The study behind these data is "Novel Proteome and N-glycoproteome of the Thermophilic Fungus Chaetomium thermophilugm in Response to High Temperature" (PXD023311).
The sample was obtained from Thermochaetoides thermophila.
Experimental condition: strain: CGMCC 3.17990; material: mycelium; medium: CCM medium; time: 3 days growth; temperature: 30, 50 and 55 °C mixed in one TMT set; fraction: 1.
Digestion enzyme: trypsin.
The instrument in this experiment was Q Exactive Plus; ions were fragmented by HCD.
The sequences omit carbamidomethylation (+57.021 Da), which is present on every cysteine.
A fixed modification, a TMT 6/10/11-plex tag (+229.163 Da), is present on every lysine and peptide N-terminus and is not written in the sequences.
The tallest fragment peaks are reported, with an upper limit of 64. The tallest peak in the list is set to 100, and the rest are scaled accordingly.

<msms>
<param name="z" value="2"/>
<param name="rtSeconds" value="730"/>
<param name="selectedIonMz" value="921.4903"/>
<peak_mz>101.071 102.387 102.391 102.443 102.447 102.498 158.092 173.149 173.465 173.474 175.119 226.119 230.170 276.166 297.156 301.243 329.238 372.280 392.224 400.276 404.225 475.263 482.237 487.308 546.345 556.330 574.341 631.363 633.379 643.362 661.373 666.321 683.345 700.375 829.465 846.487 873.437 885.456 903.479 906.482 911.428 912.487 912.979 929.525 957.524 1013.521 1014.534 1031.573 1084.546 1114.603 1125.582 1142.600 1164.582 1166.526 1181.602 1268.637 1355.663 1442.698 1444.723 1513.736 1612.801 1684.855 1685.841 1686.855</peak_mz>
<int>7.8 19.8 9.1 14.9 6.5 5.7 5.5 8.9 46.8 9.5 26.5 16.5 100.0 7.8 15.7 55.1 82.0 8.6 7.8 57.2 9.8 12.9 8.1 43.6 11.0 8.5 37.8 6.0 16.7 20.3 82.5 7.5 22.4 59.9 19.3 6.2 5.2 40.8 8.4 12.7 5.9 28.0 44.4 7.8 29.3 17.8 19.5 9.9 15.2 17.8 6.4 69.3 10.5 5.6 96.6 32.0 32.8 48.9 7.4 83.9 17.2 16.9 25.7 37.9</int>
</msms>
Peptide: VASSSPAQGQPQAQTR [99%]
Modifications: only the fixed ones
Precursor error: +3.6 ppm
Matched intensity: 82%
Backbone bonds with an ion: 14 of 15
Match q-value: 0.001
Protein match: Peroxisomal ATPase PEX1 (CTHT_0057230, G0SCH3)
Protein positions: 52-67
Taxon: Chaetomium thermophilum
Precursor neutral mass: 1840.966 Da
Residues whose order the peaks leave open: P11-Q12
Identified fragments: 101.071 (imm. Q), 158.092 (y1-NH3), 175.119 (y1), 226.119 (internal QP), 230.170 (tag ion), 276.166 (y2), 297.156 (internal PAQ), 301.243 (a1), 329.238 (b1), 372.280 (a2), 400.276 (b2), 404.225 (y3), 475.263 (y4), 482.237 (internal PAQGQ), 487.308 (b3), 546.345 (a4), 556.330 (b4-H2O), 574.341 (b4), 633.379 (a5), 643.362 (b5-H2O), 661.373 (b5), 683.345 (y6-NH3), 700.375 (y6), 829.465 (b7), 885.456 (y8), 912.487 (parent-H2O++), 912.979 (parent-NH3++), 929.525 (a8), 957.524 (b8), 1013.521 (y9), 1014.534 (b9), 1084.546 (y10), 1114.603 (a10), 1125.582 (b10-NH3), 1142.600 (b10), 1164.582 (y11-NH3), 1181.602 (y11), 1268.637 (y12), 1355.663 (y13), 1442.698 (y14), 1513.736 (y15)